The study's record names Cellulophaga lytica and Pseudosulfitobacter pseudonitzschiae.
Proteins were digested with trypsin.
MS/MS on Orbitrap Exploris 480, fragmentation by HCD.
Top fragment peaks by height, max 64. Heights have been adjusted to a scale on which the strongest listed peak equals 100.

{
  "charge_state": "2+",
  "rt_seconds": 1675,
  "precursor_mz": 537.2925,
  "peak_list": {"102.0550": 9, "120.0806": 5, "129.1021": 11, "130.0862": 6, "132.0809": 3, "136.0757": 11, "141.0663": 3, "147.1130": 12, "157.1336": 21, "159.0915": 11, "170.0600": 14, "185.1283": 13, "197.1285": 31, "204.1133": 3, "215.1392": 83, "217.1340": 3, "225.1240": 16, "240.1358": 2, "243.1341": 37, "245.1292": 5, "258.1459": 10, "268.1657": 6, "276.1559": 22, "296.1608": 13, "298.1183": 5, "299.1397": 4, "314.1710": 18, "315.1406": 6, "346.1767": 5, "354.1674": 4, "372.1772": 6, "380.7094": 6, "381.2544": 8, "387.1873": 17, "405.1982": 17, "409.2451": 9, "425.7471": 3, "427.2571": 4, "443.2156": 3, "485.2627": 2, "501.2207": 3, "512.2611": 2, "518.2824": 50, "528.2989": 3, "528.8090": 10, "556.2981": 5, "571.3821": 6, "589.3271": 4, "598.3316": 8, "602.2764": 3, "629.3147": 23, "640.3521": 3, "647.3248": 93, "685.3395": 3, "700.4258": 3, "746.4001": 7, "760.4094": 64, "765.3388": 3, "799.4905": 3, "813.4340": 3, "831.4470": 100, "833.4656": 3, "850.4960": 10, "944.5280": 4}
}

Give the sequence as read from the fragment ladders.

With m/z 537.2925 and charge 2+, the precursor has a neutral mass of 1072.570 Da.

y series (read from the C-terminus; start 19.018, water plus a proton):
y1 147.1130: +128.0952 = K
y2 276.1559: +129.0429 = E
y3 405.1982: +129.0423 = E
y4 518.2824: +113.0842 = L/I
y5 647.3248: +129.0424 = E
y6 760.4094: +113.0846 = L/I
y7 831.4470: +71.0376 = A
y8 944.5280: +113.0810 = L/I
MH+ - last y ion: 129.05 = E

Beginning at a proton (1.007), read the b ions from the N-terminus:
b2 243.1341: +242.1268 = possibly E + L/I, or K + N
b3 314.1710: +71.0369 = A
b4 427.2571: +113.0861 = L/I
b5 556.2981: +129.0410 = E

It matches ELALELEEK, which is 1072.565 Da by calculation. The masses do not tell L from I, so that choice is not read from the ladders.

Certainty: very high, 99%
Assigned peaks: a1 = 102.0550 | y1-18 = 129.1021 | y1-17 = 130.0862 | y1 = 147.1130 | int(LA-28) = 157.1336 | int(LA) = 185.1283 | a2 = 215.1392 | b2-18 = 225.1240 | b2 = 243.1341 | y2-18 = 258.1459 | y2 = 276.1559 | b3-18 = 296.1608 | b3 = 314.1710 | int(ELE-18) = 354.1674 | int(ELE) = 372.1772 | y6^2 = 380.7094 | y3-18 = 387.1873 | y3 = 405.1982 | b4-18 = 409.2451 | b4 = 427.2571 | int(LELE) = 485.2627 | int(ELEE) = 501.2207 | y4 = 518.2824 | b5 = 556.2981 | y5-18 = 629.3147 | y5 = 647.3248 | y6 = 760.4094 | y7-18 = 813.4340 | y7 = 831.4470 | y8 = 944.5280